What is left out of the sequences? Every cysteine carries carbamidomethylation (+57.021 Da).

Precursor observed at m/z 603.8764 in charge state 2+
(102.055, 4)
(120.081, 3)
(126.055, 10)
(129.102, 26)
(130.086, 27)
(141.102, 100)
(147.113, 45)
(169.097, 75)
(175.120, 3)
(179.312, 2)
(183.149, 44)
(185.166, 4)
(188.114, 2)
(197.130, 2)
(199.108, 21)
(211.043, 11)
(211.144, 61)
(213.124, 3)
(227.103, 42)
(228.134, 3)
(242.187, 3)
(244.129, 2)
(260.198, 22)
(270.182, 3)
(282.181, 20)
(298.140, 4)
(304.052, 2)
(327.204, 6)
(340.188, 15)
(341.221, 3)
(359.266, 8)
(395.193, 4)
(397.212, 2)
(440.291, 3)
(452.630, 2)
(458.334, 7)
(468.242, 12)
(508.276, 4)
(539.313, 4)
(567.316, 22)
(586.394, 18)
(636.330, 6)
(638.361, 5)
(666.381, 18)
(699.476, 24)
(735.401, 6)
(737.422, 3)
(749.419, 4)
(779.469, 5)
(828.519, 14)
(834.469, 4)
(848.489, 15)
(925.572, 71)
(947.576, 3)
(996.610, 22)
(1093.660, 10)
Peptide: IPAPELGAVVIK
Probability correct: 0.99
Could also be: none in contention
Modified residues: none; Calculated monoisotopic mass: 1205.7384 Da; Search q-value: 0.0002; From protein: Acetyl-CoA acetyltransferase (phaA, P14611); Residues: 24-35; Organism: Cupriavidus necator; Neutral mass: 1205.738 Da
Fragment assignments: immonium E at 102.055, y1-H2O at 129.102, y1-NH3 at 130.086, int. PA-CO at 141.102, y1 at 147.113, int. PA at 169.097, a2 at 183.149, int. PE-CO at 199.108, b2 at 211.144, int. PE at 227.103, int. GAV at 228.134, y2-H2O at 242.187, y2 at 260.198, int. AVV at 270.182, b3 at 282.181, int. APE at 298.140, int. GAVV at 327.204, int. PEL at 340.188, int. LGAV at 341.221, y3 at 359.266, int. PAPE at 395.193, y4 at 458.334, int. PELGA at 468.242, b5 at 508.276, int. PELGAV at 567.316, y6 at 586.394, y7 at 699.476, b8 at 749.419, y8 at 828.519, b9 at 848.489, y9 at 925.572, y10 at 996.610, y11 at 1093.660

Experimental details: Species sampled: Cupriavidus necator H16. Sample details: strain: Re2058/pCB113 (derived from H16); material: promoter pull-down eluate from crude protein extract; medium: mineral salts medium with canola oil and urea; treatment: promoter DNA pull-down. The peptides come from proteins digested with trypsin. Measured on Q Exactive HF. The peak lists were processed by MaxQuant, which moves fragments of known charge to their 1+ m/z.